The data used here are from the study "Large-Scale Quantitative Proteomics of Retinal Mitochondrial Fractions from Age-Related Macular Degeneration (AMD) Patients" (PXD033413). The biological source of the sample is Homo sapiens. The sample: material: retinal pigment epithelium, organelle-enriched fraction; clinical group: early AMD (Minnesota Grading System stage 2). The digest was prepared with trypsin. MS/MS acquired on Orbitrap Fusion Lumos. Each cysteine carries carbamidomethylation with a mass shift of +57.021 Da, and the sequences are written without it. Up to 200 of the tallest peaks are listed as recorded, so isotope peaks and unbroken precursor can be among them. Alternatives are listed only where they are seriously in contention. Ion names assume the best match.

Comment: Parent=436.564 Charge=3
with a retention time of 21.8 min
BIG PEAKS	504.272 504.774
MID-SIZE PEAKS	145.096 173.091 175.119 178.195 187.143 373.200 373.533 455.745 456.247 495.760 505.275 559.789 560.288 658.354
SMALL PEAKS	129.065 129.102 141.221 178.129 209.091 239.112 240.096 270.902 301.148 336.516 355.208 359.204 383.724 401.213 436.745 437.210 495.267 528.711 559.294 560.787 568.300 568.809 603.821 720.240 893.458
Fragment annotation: y1+ at 175.12 | y3+ at 359.20 | y6++ at 355.21 | y7++ at 383.72 | y9++ at 455.75 | y10++ at 504.27 | y10+++ at 336.52 | y11++ at 568.30 | y12++ at 603.82 | b2+ at 173.09 | b3+ at 301.15 | y9-NH3+ at 893.46 | y10-H2O++ at 495.27 | y10-NH3++ at 495.76 | y11-H2O++ at 559.29 | y11-NH3++ at 559.79 | a2+ at 145.10 | y9++ isotope at 456.25 | y10++ isotope at 504.77 | y10++ 2nd isotope at 505.28 | y11-NH3++ isotope at 560.29 | y11-NH3++ 2nd isotope at 560.79
Assignment: TAQPGSGPPRPSR, confident, 99%
Formula: C54H90N20O18
Share of listed intensity explained: 78%
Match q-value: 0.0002
Source protein: Monocarboxylate transporter 4 (SLC16A3, O15427)
Species: Homo sapiens
Specificity: one end was not made by the enzyme
Residues whose order the peaks leave open: G5-S6, P8-R10, P11-S12